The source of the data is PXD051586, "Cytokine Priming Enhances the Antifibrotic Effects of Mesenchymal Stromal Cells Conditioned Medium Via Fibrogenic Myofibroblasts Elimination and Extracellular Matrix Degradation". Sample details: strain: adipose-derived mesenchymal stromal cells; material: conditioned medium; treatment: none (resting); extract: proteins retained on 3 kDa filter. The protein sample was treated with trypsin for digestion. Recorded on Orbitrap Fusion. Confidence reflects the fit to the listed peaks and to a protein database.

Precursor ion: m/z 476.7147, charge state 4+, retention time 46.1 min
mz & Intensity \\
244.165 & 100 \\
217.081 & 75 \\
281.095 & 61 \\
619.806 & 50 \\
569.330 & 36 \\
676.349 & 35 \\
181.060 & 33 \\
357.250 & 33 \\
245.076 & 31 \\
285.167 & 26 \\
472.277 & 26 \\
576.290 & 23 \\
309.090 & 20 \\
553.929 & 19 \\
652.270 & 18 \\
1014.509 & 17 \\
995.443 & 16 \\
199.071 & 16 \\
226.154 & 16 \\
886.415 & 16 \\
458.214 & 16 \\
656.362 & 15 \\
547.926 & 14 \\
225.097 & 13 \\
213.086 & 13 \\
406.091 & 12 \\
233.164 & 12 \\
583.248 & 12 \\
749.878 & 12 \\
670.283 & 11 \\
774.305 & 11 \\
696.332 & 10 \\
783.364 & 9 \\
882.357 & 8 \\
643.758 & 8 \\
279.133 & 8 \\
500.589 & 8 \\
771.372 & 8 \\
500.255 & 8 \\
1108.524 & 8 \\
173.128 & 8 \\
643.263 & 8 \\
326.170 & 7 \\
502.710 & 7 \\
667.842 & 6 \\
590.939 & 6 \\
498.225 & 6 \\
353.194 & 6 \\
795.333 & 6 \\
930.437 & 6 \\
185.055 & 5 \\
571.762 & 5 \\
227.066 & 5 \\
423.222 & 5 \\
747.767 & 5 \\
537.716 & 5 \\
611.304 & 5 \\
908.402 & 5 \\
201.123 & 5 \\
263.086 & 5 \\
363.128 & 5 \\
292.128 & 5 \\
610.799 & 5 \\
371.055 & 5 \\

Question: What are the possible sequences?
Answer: N[Deamidated]EC[Carboxymethyl]FLSHKDDSPDLPK [0.98]

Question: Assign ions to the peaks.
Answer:
y2: 244.165
y3: 357.250
y4: 472.277
y5: 569.330
y5^2: 285.167
y6: 656.362
y8: 886.415
y9: 1014.509
y10^2: 576.290
y11^2: 619.806
y12^2: 676.349
y13^2: 749.878
y13^3: 500.255
y14^3: 553.929
b2: 245.076
b3: 406.091
b13^2: 774.305
y2-18: 226.154
y11-18^2: 610.799
y12-17^2: 667.842
b2-18: 227.066
a2: 217.081
LS-28 internal: 173.128
LS internal: 201.123
PD internal: 213.086
SH internal: 225.097
C[Carboxymethyl]F-28 internal: 281.095
C[Carboxymethyl]F internal: 309.090
PDL internal: 326.170
SHK internal: 353.194
PDLP internal: 423.222
y13^3 M+1: 500.589
y11-18^2 M+1: 611.304

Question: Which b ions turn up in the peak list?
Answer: b2, b3 and b13.